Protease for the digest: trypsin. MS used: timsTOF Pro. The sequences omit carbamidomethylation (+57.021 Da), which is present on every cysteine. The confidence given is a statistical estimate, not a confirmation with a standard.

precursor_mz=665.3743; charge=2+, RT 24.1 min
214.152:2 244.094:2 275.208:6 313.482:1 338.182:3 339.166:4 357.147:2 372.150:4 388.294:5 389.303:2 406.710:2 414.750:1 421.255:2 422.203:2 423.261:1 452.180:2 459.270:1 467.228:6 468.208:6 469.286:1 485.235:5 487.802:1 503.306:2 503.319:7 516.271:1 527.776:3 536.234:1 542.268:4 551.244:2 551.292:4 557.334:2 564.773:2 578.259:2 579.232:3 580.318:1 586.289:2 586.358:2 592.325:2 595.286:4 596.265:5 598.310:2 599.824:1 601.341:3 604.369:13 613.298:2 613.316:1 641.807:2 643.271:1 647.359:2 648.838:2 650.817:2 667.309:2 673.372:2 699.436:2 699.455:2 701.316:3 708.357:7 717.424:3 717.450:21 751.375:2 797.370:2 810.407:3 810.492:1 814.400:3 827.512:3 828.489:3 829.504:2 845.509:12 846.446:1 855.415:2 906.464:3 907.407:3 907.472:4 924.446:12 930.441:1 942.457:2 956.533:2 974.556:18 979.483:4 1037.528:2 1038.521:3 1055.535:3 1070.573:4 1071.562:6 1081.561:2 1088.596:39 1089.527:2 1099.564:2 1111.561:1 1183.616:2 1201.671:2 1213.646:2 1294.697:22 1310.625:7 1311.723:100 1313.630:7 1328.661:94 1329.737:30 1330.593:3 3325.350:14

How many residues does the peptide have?
11 amino acid residues.

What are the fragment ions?
214.152  a2
275.208  y2
338.182  b3-H2O
339.166  b3-NH3
372.150  int(NEQ)
388.294  y3
414.750  y7-NH3 2+
423.261  y7 2+
467.228  b4-H2O
468.208  b4-NH3
485.235  b4
503.319  y4
586.358  y5-H2O
592.325  b10 2+
595.286  b5-H2O
596.265  b5-NH3
601.341  y10 2+
604.369  y5
613.298  b5
699.436  y6-H2O
708.357  b6-H2O
717.450  y6
810.407  b7-NH3
827.512  y7-H2O
828.489  y7-NH3
845.509  y7
924.446  b8-H2O
942.457  b8
956.533  y8-H2O
974.556  y8
1037.528  b9-H2O
1038.521  b9-NH3
1055.535  b9
1070.573  y9-H2O
1071.562  y9-NH3
1088.596  y9
1183.616  b10
1201.671  y10
1329.737  prec

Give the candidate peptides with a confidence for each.
1. QINEQLTDIKK | very high

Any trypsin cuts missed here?
Number missed: 1, directly after K10.

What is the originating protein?
Histone H2A (EDS130_LOCUS3061, A0A813QF60, Adineta ricciae), residues 344 to 354; the same sequence is also encoded elsewhere (other genes: 1).

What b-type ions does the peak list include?
b4, b5, b8, b9 and b10.